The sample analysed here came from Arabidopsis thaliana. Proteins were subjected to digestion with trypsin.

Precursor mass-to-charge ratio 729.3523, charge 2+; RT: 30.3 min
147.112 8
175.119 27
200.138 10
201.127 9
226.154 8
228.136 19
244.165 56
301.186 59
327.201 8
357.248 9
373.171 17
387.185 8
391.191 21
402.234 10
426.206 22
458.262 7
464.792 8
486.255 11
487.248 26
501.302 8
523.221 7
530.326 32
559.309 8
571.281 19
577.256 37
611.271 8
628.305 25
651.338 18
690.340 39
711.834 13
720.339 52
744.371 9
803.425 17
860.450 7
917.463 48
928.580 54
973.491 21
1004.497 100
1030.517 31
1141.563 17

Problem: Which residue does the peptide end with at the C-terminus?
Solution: That is arginine (R).

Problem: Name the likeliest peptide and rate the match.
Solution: TTNHSNIIGESER
Posterior probability: 0.99
Competing matches: none close

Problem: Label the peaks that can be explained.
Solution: 175.119 y1; 387.185 internal IGES; 391.191 y3; 523.221 b5-H2O; 571.281 y10^2+; 577.256 y5; 628.305 y11^2+; 690.340 y6; 720.339 precursor-H2O^2+; 803.425 y7; 917.463 y8; 1004.497 y9; 1141.563 y10

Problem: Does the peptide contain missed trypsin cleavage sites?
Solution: Count: 0.